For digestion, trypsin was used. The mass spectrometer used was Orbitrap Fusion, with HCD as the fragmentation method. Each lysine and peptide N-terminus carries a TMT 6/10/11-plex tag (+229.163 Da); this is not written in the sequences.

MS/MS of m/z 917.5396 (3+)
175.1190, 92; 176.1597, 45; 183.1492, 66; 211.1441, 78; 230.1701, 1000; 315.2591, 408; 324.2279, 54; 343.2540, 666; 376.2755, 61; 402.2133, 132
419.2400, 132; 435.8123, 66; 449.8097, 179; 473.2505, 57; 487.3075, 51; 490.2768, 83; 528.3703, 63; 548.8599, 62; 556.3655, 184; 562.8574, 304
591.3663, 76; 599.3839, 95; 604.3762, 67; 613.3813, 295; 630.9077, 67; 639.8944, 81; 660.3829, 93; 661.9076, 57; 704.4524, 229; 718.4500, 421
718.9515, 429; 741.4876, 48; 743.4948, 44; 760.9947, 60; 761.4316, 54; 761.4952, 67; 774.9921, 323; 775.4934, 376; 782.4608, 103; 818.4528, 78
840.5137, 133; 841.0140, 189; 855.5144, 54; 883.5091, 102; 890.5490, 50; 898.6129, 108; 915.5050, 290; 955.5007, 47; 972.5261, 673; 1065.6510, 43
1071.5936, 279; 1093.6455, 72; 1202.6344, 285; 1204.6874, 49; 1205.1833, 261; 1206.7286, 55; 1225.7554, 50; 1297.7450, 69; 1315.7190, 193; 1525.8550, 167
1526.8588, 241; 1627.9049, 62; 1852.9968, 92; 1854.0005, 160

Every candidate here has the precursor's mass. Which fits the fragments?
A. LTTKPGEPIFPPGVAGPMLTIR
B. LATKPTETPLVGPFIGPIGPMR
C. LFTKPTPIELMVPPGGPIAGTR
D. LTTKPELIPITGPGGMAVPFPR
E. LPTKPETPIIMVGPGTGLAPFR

Answer: E

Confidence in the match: firm
Fragment matches: y1 = 175.1190, int PI-CO = 183.1492, int PI = 211.1441, tag ion = 230.1701, a1 = 315.2591, int PII = 324.2279, b1 = 343.2540, y3-NH3 = 402.2133, y3 = 419.2400, b4++ = 449.8097, y4-NH3 = 473.2505, y4 = 490.2768, int PTK = 556.3655, b6++ = 562.8574, b7-H2O++ = 604.3762, b7++ = 613.3813, y6 = 660.3829, b8++ = 661.9076, b9++ = 718.4500, b9++ iso1 = 718.9515, y7 = 761.4316, b10++ = 774.9921, b10++ iso1 = 775.4934, int PTKPE = 782.4608, y8 = 818.4528, b11++ = 840.5137, b11++ iso1 = 841.0140, int PTKPET = 883.5091, b4 = 898.6129, y9 = 915.5050, y10-NH3 = 955.5007, y10 = 972.5261, y11 = 1071.5936, y12 = 1202.6344, y21++ = 1204.6874, b7 = 1225.7554, y13 = 1315.7190, y15 = 1525.8550, y15 iso1 = 1526.8588, y18 = 1852.9968, y18 iso1 = 1854.0005